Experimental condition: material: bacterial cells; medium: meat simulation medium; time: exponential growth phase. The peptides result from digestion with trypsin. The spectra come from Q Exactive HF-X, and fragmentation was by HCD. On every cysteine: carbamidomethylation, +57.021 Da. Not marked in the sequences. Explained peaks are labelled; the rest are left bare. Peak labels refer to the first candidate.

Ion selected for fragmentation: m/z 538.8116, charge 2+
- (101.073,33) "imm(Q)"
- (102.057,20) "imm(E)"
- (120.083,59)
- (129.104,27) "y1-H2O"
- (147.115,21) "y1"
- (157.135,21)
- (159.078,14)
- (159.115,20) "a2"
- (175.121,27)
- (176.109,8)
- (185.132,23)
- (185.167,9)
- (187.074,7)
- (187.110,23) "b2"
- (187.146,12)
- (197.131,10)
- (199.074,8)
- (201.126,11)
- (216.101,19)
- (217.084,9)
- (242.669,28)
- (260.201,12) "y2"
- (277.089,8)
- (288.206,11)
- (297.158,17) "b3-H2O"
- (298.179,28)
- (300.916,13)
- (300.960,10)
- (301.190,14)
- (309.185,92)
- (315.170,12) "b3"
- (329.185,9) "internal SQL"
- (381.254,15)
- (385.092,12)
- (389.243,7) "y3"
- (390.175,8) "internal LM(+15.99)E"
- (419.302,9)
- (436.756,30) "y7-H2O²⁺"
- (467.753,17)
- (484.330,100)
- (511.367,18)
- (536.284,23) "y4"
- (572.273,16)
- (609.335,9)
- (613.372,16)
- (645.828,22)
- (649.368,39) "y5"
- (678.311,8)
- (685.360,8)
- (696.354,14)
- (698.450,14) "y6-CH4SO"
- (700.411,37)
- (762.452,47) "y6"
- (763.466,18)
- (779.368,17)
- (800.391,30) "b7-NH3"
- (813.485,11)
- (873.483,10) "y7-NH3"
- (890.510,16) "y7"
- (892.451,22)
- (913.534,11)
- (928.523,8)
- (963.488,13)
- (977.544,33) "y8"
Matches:
1) VSQLLM(+15.99)ELK: 0.99
PTMs: oxidation on M6
Calculated monoisotopic mass: 1075.5947 Da
Error: +12.9 ppm
Explained intensity: 35%
Cleavages seen: 8 of 8
Protein's organism: Carnobacterium maltaromaticum
Measured neutral mass: 1075.609 Da
Looks chimeric with: IALTFDDGPK, 2+, precursor 538.79. Ions: b2 185.13, y3 301.19, y7 779.37, y8 892.45, y9 963.49